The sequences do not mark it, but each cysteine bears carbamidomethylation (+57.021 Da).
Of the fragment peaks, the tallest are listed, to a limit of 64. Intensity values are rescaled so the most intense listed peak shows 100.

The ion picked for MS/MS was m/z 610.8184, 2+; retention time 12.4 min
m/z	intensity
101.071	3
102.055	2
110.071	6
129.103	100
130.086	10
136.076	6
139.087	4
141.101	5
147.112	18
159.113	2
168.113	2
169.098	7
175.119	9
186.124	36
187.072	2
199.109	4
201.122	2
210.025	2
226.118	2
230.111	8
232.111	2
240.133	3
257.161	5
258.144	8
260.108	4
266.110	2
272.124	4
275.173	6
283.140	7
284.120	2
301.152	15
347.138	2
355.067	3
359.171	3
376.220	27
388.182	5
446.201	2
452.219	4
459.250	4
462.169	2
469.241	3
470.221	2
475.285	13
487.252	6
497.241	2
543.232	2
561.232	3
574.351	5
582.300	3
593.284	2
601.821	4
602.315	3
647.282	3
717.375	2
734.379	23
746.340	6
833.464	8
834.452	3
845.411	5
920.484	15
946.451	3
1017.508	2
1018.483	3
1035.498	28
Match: GKDSVCVVTQK
Confidence: 99%
Modifications: only the fixed ones | Elemental formula: C50H89N15O18S | Matched intensity: 82% | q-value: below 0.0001 | Measured neutral mass: 1219.622 Da
Peak annotations: 101.071 imm(Q) | 129.103 y1-H2O | 130.086 y1-NH3 | 147.112 y1 | 168.113 b2-H2O | 169.098 b2-NH3 | 186.124 b2 | 201.122 int. VT | 230.111 int. TQ | 257.161 y2-H2O | 258.144 y2-NH3 | 275.173 y2 | 283.140 b3-H2O | 284.120 b3-NH3 | 301.152 b3 | 347.138 int. SVC | 359.171 int. VCV | 376.220 y3 | 388.182 b4 | 469.241 b5-H2O | 470.221 b5-NH3 | 475.285 y4 | 487.252 b5 | 574.351 y5 | 582.300 y10++ | 601.821 parent-H2O++ | 602.315 parent-NH3++ | 647.282 b6 | 734.379 y6 | 746.340 b7 | 833.464 y7 | 845.411 b8 | 920.484 y8 | 946.451 b9 | 1017.508 y9-H2O | 1018.483 y9-NH3 | 1035.498 y9

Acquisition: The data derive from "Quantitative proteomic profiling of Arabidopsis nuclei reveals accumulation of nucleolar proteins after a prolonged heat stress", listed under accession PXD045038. The analysed material came from Arabidopsis thaliana. The sample: strain: Col-0; material: seedling nuclei; time: 15-day-old seedlings; medium: MS medium with 1% sucrose; extract: nuclear protein extract. The digestion used trypsin. Instrument for these spectra: Q Exactive Plus.